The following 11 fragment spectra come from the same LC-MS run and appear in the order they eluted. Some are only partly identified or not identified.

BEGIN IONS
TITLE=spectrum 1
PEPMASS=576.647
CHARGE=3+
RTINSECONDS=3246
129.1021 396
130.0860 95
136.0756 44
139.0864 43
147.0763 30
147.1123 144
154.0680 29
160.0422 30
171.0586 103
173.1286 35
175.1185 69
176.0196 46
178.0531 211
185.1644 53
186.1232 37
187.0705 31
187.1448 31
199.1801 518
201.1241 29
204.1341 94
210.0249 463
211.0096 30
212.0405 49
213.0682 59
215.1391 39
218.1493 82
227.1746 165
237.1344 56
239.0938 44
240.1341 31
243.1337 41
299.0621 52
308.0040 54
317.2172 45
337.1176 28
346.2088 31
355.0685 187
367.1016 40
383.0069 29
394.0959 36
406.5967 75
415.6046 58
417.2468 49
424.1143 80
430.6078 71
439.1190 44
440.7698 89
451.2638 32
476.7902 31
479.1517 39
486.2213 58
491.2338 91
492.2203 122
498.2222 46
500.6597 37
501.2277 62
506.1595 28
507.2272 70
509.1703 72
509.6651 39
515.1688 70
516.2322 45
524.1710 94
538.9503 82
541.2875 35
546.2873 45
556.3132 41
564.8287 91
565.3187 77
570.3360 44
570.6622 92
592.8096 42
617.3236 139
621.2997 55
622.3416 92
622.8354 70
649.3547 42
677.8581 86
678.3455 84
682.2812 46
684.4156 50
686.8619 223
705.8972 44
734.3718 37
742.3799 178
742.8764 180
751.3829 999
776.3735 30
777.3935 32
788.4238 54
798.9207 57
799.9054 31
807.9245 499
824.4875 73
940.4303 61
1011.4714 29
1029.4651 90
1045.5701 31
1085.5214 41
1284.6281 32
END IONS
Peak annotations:
  147.11 y(1)
  218.15 y(2)
  346.21 y(3)
  417.25 y(4)
  546.29 y(5)
  617.32 y(6)
  565.32 y(10)++
  622.34 y(11)++
  686.86 y(12)++
  751.38 y(13)++
  807.92 y(14)++
  538.95 y(14)+++
  227.17 b(2)
  556.31 b(9)++
  129.10 y(1)-H2O
  130.09 y(1)-NH3
  201.12 y(2)-NH3
  677.86 y(12)-H2O++
  678.35 y(12)-NH3++
  742.38 y(13)-H2O++
  742.88 y(13)-NH3++
  798.92 y(14)-H2O++
  199.18 a(2)
  215.14 internal LE-CO
  243.13 internal LE
  486.22 internal LEEN
Best hit: ILEENN[Deamidated]RKIAEAQAK, 0.50; or ILEEN[Deamidated]NRKIAEAQAK, 0.45
Too few site-determining ions to place the modification firmly.
Precursor neutral mass: 1726.919 Da

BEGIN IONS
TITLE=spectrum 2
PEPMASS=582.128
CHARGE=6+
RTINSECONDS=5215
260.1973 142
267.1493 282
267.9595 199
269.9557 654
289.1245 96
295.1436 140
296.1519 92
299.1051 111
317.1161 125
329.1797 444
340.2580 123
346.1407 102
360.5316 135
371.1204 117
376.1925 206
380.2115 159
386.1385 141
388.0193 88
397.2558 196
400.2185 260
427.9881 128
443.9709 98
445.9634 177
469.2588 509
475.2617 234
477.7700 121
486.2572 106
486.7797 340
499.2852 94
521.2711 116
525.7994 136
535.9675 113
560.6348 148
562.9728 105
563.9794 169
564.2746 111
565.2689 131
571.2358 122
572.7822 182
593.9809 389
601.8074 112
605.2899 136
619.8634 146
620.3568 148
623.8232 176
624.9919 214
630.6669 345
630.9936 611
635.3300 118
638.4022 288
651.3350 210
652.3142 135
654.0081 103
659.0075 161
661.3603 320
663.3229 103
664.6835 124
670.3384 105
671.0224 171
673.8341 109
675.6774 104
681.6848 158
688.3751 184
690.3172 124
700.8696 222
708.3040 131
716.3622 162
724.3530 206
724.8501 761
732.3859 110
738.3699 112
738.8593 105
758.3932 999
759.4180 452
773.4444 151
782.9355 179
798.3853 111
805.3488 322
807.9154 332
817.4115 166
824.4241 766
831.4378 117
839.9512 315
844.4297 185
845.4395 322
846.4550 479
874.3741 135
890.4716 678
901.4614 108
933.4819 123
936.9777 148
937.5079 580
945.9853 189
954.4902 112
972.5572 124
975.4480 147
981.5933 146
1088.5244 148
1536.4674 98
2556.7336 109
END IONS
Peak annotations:
  260.20 y(2)
  397.26 y(3)
  638.40 y(5)
  981.59 y(8)
  619.86 y(11)++
  839.95 y(15)++
  890.47 y(16)++
  593.98 y(16)+++
  954.49 y(17)++
  329.18 b(3)
  400.22 b(4)
  499.29 b(5)
  652.31 b(12)++
  831.44 y(15)-NH3++
  945.99 y(17)-NH3++
  716.36 b(7)-NH3
Best hit: SQLAVPHPETQDSSTQTDTSHSGITNKLQHLK selected as M+2, 0.90
PTMs: none
Protein match: Sperm-associated antigen 5 (SPAG5, Q96R06)
Location: 457-488
Precursor neutral mass: 3486.724 Da (M+2 peak)

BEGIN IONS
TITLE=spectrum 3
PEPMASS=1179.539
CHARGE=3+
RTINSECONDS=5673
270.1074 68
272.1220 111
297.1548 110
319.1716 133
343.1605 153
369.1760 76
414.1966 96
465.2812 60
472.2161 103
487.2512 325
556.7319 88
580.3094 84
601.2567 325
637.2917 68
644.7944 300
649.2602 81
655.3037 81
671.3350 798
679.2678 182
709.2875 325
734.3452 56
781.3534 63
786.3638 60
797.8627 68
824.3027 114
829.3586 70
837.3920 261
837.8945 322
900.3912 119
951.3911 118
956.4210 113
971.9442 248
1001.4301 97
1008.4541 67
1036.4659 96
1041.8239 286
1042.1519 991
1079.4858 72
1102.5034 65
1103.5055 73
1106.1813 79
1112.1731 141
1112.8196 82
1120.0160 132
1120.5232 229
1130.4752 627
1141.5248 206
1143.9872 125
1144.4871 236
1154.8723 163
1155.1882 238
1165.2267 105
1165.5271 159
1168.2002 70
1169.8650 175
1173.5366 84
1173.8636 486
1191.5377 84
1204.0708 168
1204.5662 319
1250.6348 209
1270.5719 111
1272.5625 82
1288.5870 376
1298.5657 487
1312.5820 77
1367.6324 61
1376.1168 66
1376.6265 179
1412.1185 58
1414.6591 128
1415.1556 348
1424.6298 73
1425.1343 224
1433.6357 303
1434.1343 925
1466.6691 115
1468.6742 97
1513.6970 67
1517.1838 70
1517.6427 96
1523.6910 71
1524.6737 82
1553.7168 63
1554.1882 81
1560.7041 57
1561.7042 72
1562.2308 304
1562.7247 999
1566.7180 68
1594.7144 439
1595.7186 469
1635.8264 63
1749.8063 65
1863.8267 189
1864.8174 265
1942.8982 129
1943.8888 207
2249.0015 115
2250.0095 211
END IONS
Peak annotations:
  487.25 y(5)
  671.34 y(7)
  824.30 y(8)
  1191.54 y(12)
  1288.59 y(13)
  644.79 y(13)++
  1560.70 y(16)
  837.39 y(17)++
  1942.90 y(20)
  971.94 y(20)++
  1120.02 y(24)++
  1204.07 y(26)++
  1468.67 y(31)++
  472.22 b(4)
  601.26 b(5)
  829.36 b(7)
  900.39 b(8)
  1001.43 b(9)
  1130.48 b(10)
  1298.57 b(12)
  1466.67 b(14)
  1523.69 b(15)
  1594.71 b(16)
  797.86 b(16)++
  1863.83 b(19)
  2249.00 b(23)
  1173.54 b(24)++
  1433.64 b(29)++
  1270.57 y(13)-H2O
  1524.67 y(32)-NH3++
  556.73 b(10)-H2O++
  1008.45 b(21)-H2O++
  1424.63 b(29)-H2O++
  1425.13 b(29)-NH3++
  1517.18 b(31)-NH3++
  1566.72 a(16)
  1173.86 precursor-NH3+++
  270.11 internal PGD
  272.12 internal SPS
  297.15 internal APAG
  343.16 internal GDLG
  369.18 internal PSPS
  465.28 internal PPAAK
  837.89 y(17)++ 13C
  1120.52 y(24)++ 13C
  1204.57 y(26)++ 13C
  1434.13 b(29)++ 13C
  1561.70 y(16) 13C
  1595.72 b(16) 13C
  1864.82 b(19) 13C
  1943.89 y(20) 13C
  2250.01 b(23) 13C
Best hit: DRAEEPMATEPAPAGAPGDLGSQPPAAKDPSPSVQG with a potassium ion in place of a proton (+37.956 Da); the site is not settled, 0.40
Precursor neutral mass: 3535.595 Da

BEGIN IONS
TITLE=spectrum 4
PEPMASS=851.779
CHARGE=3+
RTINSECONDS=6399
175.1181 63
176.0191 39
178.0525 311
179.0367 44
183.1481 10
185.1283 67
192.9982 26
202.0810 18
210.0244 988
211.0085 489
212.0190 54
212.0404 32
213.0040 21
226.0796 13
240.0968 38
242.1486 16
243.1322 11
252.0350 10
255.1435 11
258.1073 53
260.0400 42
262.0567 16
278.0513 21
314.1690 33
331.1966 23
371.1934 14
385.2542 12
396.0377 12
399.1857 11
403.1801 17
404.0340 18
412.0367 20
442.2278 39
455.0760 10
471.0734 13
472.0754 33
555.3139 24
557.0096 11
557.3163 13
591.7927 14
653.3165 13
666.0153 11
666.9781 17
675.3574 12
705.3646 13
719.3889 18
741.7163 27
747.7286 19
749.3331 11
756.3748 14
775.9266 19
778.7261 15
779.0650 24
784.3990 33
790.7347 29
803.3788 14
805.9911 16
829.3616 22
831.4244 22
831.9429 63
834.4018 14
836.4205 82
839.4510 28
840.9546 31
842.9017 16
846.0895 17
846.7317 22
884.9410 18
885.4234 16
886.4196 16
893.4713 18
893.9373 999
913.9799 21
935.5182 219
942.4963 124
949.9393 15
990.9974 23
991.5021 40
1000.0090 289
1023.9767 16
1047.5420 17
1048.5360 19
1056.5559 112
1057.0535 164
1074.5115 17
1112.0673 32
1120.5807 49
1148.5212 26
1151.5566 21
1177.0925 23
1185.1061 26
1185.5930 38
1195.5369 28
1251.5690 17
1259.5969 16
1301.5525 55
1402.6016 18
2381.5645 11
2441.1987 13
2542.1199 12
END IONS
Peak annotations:
  175.12 y(1)
  1056.56 y(9)
  719.39 y(13)++
  775.93 y(14)++
  913.98 y(16)++
  942.50 y(17)++
  1000.01 y(18)++
  1120.58 y(20)++
  1185.11 y(21)++
  185.13 b(2)
  314.17 b(3)
  442.23 b(4)
  555.31 b(5)
  675.36 y(12)-NH3++
  831.94 y(15)-NH3++
  991.00 y(18)-H2O++
  991.50 y(18)-NH3++
  1047.54 y(19)-H2O++
  1112.07 y(20)-NH3++
  653.32 b(6)-NH3
  846.09 precursor-NH3+++
Best hit: ALEQLN[Deamidated]GFELAGRPMKVGHVTER, 0.90
PTMs: deamidation on N6
Precursor neutral mass: 2552.315 Da

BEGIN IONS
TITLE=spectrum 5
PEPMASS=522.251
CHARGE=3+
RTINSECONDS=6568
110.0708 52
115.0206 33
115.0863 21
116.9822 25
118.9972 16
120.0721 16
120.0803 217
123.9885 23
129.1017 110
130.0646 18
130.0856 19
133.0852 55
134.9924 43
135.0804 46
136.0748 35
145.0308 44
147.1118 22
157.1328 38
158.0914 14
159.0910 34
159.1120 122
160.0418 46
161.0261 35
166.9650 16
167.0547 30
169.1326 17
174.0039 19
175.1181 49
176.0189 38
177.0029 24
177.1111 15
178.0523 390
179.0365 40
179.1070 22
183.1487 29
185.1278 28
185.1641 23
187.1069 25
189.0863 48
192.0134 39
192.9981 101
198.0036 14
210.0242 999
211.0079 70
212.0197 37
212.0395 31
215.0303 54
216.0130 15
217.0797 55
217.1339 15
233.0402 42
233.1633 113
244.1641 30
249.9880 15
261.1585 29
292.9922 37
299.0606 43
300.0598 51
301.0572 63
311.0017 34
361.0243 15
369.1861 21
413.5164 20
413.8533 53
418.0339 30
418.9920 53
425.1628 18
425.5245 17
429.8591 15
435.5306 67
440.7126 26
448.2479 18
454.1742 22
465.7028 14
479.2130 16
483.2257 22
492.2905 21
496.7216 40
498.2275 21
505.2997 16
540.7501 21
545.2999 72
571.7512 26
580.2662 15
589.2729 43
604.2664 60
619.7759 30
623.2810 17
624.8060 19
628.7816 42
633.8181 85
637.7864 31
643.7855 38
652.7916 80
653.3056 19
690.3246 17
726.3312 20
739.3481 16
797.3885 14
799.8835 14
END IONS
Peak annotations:
  175.12 y(1)
  448.25 y(4)
  545.30 y(5)
  498.23 y(9)++
  604.27 y(11)++
  652.79 y(12)++
  435.53 y(12)+++
  726.33 y(13)++
  261.16 b(2)
  158.09 y(1)-NH3
  643.79 y(12)-H2O++
  233.16 a(2)
  120.08 F immonium
Best hit: LFPPDDSPLPVSSR and a calcium ion in place of two protons (+37.947 Da), position not fixed by the fragments, 0.40
Precursor neutral mass: 1563.731 Da

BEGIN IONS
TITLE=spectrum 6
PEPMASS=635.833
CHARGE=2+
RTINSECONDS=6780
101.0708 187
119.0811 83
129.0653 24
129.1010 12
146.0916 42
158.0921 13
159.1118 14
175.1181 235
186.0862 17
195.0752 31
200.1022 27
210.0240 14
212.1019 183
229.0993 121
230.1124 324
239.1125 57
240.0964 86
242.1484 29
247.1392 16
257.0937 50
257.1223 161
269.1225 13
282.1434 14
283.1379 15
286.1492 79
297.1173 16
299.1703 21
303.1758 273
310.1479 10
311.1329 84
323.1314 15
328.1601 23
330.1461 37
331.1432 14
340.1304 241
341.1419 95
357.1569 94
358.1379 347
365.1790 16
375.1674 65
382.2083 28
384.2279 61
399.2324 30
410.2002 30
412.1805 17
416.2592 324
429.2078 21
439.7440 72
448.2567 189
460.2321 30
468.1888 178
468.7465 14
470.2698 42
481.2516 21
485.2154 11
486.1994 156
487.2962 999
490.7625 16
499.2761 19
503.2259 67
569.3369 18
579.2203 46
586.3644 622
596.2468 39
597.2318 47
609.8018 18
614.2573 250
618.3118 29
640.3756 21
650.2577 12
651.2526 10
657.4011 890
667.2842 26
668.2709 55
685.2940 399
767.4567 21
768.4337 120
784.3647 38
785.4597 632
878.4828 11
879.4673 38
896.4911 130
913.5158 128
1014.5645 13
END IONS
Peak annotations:
  175.12 y(1)
  303.18 y(2)
  416.26 y(3)
  487.30 y(4)
  586.36 y(5)
  657.40 y(6)
  785.46 y(7)
  913.52 y(8)
  1014.56 y(9)
  257.09 b(2)
  358.14 b(3)
  486.20 b(4)
  614.26 b(5)
  685.29 b(6)
  784.36 b(7)
  158.09 y(1)-NH3
  286.15 y(2)-NH3
  399.23 y(3)-NH3
  470.27 y(4)-NH3
  569.34 y(5)-NH3
  640.38 y(6)-NH3
  768.43 y(7)-NH3
  896.49 y(8)-NH3
  499.28 y(9)-NH3++
  340.13 b(3)-H2O
  468.19 b(4)-H2O
  596.25 b(5)-H2O
  597.23 b(5)-NH3
  667.28 b(6)-H2O
  668.27 b(6)-NH3
  229.10 a(2)
  330.15 a(3)
  200.10 internal QA
  212.10 internal TQ-H2O
  230.11 internal TQ
  242.15 internal LQ
  257.12 internal QQ
  299.17 internal QAV
  328.16 internal QQA
  429.21 internal TQQA
  101.07 Q immonium
Best hit: C[Pyro-carbamidomethyl]LTQQAVALQR, 0.75
Precursor neutral mass: 1269.651 Da

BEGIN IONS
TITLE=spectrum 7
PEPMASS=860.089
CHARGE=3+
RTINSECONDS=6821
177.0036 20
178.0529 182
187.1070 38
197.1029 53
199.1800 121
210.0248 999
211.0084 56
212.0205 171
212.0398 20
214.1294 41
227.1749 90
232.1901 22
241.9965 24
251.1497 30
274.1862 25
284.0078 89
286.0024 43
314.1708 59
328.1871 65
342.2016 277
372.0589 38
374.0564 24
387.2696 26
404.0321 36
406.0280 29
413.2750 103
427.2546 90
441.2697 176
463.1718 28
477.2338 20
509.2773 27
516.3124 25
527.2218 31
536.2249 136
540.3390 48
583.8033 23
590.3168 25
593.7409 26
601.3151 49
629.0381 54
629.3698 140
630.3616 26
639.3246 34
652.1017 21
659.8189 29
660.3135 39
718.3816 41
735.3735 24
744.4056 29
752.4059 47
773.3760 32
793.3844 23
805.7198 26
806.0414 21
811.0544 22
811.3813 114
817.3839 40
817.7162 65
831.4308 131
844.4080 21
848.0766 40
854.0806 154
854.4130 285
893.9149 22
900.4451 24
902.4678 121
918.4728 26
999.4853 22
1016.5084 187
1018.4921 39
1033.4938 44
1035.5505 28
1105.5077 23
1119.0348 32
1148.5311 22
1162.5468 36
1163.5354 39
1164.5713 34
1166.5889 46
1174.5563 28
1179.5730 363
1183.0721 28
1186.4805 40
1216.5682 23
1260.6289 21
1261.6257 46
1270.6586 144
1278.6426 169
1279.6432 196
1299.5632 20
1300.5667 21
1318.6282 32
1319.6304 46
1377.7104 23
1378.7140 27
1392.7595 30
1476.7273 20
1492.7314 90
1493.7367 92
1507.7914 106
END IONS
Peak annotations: -
Best hit: no peptide assigned
Precursor neutral mass: 2577.245 Da

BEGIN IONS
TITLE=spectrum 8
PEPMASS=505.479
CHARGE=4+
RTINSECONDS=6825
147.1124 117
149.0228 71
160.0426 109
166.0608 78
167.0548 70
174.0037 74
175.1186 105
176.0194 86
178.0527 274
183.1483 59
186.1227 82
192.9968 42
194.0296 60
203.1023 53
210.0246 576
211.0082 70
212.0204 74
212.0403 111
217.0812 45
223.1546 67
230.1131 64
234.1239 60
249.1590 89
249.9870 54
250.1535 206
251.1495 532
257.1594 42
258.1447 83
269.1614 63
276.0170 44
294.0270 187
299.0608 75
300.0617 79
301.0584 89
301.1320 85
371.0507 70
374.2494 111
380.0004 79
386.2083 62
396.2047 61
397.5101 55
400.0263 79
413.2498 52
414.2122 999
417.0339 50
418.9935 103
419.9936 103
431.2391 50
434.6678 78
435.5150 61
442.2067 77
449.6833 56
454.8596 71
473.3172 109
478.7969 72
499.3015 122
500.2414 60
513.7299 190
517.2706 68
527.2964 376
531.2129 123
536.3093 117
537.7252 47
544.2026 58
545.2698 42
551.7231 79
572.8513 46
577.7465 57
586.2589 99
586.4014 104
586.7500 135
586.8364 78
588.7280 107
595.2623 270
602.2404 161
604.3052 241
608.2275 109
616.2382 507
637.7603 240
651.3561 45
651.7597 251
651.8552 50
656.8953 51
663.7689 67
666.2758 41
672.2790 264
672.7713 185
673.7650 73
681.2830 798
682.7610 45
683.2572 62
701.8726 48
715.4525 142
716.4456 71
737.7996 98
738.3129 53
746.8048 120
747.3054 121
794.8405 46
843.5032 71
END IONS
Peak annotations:
  147.11 y(1)
  517.27 y(4)
  604.31 y(5)
  513.73 y(9)++
  595.26 y(10)++
  681.28 y(12)++
  746.80 y(13)++
  251.15 b(2)
  414.21 b(3)
  527.30 b(4)
  616.24 b(10)++
  651.76 b(11)++
  257.16 y(2)-H2O
  258.14 y(2)-NH3
  500.24 y(4)-NH3
  586.26 y(10)-H2O++
  586.75 y(10)-NH3++
  672.28 y(12)-H2O++
  672.77 y(12)-NH3++
  737.80 y(13)-H2O++
  794.84 y(14)-NH3++
  396.20 b(3)-H2O
  223.15 a(2)
  499.30 a(4)
  747.31 y(13)++ 13C
Best hit: LHYIMGDYAEALSNQQK with a calcium ion in place of two protons (+37.947 Da); the site is not settled, 0.90
Precursor neutral mass: 2017.887 Da

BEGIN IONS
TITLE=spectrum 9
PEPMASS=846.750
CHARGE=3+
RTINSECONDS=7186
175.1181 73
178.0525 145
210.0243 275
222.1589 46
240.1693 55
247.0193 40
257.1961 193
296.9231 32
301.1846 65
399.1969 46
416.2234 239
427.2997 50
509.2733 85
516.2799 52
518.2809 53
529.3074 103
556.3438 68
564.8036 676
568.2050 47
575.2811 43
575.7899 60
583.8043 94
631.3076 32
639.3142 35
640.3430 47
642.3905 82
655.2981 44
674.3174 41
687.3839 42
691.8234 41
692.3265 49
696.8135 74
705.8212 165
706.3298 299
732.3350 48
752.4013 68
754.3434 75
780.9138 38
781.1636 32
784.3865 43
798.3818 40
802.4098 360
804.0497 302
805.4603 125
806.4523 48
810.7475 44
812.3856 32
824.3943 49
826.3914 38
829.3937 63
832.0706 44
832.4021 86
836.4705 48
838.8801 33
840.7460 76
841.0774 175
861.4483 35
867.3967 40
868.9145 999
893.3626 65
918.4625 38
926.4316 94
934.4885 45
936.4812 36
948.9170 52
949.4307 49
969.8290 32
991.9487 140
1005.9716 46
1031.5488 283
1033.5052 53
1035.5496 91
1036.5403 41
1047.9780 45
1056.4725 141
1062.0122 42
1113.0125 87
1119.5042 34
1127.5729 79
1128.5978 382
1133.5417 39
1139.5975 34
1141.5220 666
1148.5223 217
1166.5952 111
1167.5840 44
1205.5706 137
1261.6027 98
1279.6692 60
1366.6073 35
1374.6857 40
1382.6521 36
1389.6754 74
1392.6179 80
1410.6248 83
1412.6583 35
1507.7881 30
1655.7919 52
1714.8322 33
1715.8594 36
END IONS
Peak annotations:
  175.12 y(1)
  416.22 y(4)
  529.31 y(5)
  642.39 y(6)
  805.46 y(7)
  934.49 y(8)
  1031.55 y(9)
  516.28 y(9)++
  1128.60 y(10)
  564.80 y(10)++
  1389.68 y(12)
  868.91 y(15)++
  926.43 y(16)++
  991.95 y(17)++
  1056.47 y(18)++
  1113.01 y(19)++
  1141.52 y(20)++
  1205.57 y(21)++
  804.05 y(21)+++
  257.20 b(2)
  427.30 b(4)
  556.34 b(5)
  687.38 b(6)
  802.41 b(7)
  575.28 b(10)++
  655.30 b(11)++
  1410.62 b(12)
  705.82 b(12)++
  754.34 b(13)++
  867.40 b(15)++
  948.92 b(16)++
  1062.01 b(18)++
  399.20 y(4)-NH3
  240.17 b(2)-NH3
  1392.62 b(12)-H2O
  696.81 b(12)-H2O++
  840.75 precursor-H2O+++
  841.08 precursor-NH3+++
Best hit: KKGLEMDPIDC[Carbamidomethyl]TPPEYILPGSR, carrying a sodium ion in place of a proton (+21.982 Da) at an undetermined site, 0.90
Precursor neutral mass: 2537.228 Da

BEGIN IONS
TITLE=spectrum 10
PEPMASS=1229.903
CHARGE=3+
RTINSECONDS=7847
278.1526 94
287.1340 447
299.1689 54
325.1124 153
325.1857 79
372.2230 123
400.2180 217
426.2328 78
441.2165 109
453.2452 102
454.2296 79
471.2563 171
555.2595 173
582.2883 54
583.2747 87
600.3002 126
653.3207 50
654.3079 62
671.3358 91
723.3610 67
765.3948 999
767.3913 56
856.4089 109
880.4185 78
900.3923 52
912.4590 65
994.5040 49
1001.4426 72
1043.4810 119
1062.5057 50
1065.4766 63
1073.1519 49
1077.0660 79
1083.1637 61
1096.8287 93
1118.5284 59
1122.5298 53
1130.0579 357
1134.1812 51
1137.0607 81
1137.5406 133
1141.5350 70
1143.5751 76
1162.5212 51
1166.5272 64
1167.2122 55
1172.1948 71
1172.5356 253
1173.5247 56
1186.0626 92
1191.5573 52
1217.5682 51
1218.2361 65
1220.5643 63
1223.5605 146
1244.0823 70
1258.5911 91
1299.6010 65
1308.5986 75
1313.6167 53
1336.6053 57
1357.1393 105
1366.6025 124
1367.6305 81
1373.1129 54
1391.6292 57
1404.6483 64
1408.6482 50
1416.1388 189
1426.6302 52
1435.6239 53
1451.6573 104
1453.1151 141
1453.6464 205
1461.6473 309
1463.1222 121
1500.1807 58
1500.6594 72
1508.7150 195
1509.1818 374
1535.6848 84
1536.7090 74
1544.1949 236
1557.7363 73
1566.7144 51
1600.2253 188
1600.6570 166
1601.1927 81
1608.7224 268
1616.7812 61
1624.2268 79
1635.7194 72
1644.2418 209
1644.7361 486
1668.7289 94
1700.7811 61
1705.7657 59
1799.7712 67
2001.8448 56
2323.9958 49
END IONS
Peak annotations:
  278.15 y(2)
  441.22 y(3)
  555.26 y(4)
  765.39 y(6)
  880.42 y(7)
  1043.48 y(8)
  1172.54 y(9)
  1366.60 y(11)
  1453.65 y(12)
  1668.73 y(14)
  1799.77 y(15)
  900.39 y(15)++
  2001.84 y(17)
  1065.48 y(18)++
  1186.06 y(20)++
  1416.14 y(24)++
  1451.66 y(25)++
  1544.19 y(27)++
  1608.72 y(28)++
  1644.24 y(29)++
  1700.78 y(30)++
  1134.18 y(30)+++
  1172.19 y(31)+++
  287.13 b(3)
  400.22 b(4)
  471.26 b(5)
  600.30 b(6)
  671.34 b(7)
  856.41 b(9)
  1557.74 b(15)
  1461.65 b(27)++
  1566.71 b(29)++
  1435.62 y(12)-H2O
  1299.60 y(22)-NH3++
  1500.18 y(26)-NH3++
  1535.68 y(27)-NH3++
  1635.72 y(29)-NH3++
  453.25 b(5)-H2O
  454.23 b(5)-NH3
  582.29 b(6)-H2O
  583.27 b(6)-NH3
  653.32 b(7)-H2O
  654.31 b(7)-NH3
  1426.63 b(14)-H2O
  1453.12 b(27)-NH3++
  372.22 a(4)
  1223.56 precursor-H2O+++
  299.17 internal ANL
  325.19 internal PIN
  1644.74 y(29)++ 13C
Best hit: TANLAEANASEEDKIKAMMSQSGHEYDPINYMK selected as M+1, 0.99
PTMs: none
Precursor neutral mass: 3686.687 Da (M+1 peak)

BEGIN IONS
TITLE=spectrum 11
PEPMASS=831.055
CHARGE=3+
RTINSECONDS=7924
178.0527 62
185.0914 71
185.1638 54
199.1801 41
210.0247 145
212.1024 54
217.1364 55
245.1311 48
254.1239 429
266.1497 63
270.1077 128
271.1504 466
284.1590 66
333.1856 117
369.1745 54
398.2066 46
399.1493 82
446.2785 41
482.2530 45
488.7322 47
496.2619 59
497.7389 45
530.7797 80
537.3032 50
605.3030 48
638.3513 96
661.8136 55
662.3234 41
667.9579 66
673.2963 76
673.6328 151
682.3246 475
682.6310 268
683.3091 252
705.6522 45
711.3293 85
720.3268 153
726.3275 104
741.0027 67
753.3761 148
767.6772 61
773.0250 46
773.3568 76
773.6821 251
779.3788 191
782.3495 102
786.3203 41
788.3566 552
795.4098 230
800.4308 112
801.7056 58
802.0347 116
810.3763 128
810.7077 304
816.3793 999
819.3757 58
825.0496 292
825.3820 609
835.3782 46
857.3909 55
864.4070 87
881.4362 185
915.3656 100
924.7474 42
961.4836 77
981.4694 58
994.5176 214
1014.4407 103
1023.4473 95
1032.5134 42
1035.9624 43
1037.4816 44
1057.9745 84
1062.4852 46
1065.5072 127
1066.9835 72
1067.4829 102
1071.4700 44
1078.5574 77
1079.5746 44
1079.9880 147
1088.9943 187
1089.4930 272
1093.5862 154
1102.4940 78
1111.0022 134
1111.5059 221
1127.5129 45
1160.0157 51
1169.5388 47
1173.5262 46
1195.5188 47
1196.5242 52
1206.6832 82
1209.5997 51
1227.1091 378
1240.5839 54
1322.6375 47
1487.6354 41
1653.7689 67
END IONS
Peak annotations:
  333.19 y(2)
  446.28 y(3)
  1169.54 y(9)
  1240.58 y(10)
  1062.49 y(19)++
  1111.00 y(20)++
  741.00 y(20)+++
  271.15 b(2)
  779.38 b(8)
  497.74 b(10)++
  1065.51 b(11)
  1322.64 b(13)
  661.81 b(13)++
  1653.77 b(16)
  1023.45 b(19)++
  1079.99 b(20)++
  1102.49 y(20)-NH3++
  254.12 b(2)-NH3
  488.73 b(10)-H2O++
  1014.44 b(19)-H2O++
  1071.47 b(20)-NH3++
  825.05 precursor-H2O+++
  825.38 precursor-NH3+++
  1111.51 y(20)++ 13C
Best hit: NRPPGAADNTAWAVMTPQELWK + a calcium ion in place of two protons (+37.947 Da) (site open), 0.40
Precursor neutral mass: 2490.143 Da

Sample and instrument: Species in the dataset: Homo sapiens and Mus musculus. Digestion protease: trypsin. Run on Q Exactive.